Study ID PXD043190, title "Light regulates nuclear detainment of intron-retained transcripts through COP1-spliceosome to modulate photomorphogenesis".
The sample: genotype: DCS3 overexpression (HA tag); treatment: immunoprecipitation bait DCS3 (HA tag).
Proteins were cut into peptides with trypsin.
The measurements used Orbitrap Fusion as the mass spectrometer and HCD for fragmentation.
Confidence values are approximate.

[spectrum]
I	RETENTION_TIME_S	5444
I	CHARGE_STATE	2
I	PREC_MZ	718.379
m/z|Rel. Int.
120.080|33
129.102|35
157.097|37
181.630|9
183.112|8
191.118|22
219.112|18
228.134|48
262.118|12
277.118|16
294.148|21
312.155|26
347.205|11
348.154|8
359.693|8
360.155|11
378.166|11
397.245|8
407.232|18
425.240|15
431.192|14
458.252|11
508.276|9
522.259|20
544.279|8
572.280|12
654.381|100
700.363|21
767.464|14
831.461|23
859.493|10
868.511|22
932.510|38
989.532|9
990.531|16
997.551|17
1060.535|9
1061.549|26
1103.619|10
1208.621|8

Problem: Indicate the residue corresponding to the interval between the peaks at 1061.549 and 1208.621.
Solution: Spacing 147.072 -> phenylalanine (F), residue mass 147.068.

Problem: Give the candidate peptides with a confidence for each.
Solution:
1. GVAFETIPVDLM(ox)K 99%

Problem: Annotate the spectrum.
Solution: 654.381: y6-CH4SO, 228.134: b3, 932.510: y8, 157.097: b2, 129.102: a2, 120.080: imm. F, 1061.549: y9, 312.155: internal PVD, 831.461: y7, 191.118: internal AF-CO, 868.511: y8-CH4SO, 700.363: b7-H2O, 294.148: y2, 522.259: y4, 219.112: internal AF, 407.232: y3, 997.551: y9-CH4SO, 277.118: y2-NH3, 425.240: internal IPVD, 767.464: y7-CH4SO, 378.166: internal FET, 360.155: internal FET-H2O, 348.154: internal AFE, 1208.621: y10, 359.693: y6(2+)

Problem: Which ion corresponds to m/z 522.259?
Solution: m/z 522.259 is y4: the last 4 residues (DLMK), charge 1+.

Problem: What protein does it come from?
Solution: Glutathione S-transferase F9 (GSTF9, O80852), residues 24 to 36.

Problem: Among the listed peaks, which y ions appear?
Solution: y2, y3, y4, y6, y7, y8, y9 and y10.